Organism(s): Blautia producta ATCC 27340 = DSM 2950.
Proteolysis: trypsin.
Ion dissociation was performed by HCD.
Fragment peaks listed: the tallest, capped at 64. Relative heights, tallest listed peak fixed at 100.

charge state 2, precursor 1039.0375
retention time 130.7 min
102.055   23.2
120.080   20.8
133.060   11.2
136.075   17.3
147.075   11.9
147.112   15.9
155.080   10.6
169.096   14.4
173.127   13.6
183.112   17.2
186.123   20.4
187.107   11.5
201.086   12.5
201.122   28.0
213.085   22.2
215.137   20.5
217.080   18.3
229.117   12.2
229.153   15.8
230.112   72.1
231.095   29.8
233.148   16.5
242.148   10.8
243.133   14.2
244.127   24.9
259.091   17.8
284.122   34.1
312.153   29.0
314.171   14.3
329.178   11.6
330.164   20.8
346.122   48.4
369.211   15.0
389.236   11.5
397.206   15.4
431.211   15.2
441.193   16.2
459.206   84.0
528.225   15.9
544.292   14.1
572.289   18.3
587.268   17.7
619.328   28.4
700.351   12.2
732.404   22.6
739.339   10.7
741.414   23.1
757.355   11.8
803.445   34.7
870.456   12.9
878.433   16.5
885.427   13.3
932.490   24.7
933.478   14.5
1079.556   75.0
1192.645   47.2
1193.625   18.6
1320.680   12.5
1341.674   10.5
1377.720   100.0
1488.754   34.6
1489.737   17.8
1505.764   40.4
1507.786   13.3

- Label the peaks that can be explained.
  {"147.11": "y1", "389.24": "y3", "619.33": "y5", "732.40": "y6", "803.45": "y7", "932.49": "y8", "1079.56": "y9", "1192.65": "y10", "1320.68": "y11", "1377.72": "y12", "1505.76": "y13", "201.12": "b2", "330.16": "b3", "459.21": "b4", "572.29": "b5", "700.35": "b6", "885.43": "b8", "1488.75": "y13-NH3", "183.11": "b2-H2O", "312.15": "b3-H2O", "441.19": "b4-H2O", "173.13": "a2", "431.21": "a4", "544.29": "a5", "201.09": "internal EA", "213.09": "internal TE-H2O", "215.14": "internal LT", "217.08": "internal SE", "231.10": "internal TE", "242.15": "internal IQ", "243.13": "internal EI", "259.09": "internal EE", "314.17": "internal EAL", "346.12": "internal SEE", "102.06": "imm(E)", "120.08": "imm(F)"}

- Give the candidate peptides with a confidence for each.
  ISEEIQGQIFEALTELEK
Confidence in the match: 0.99
Could also be: -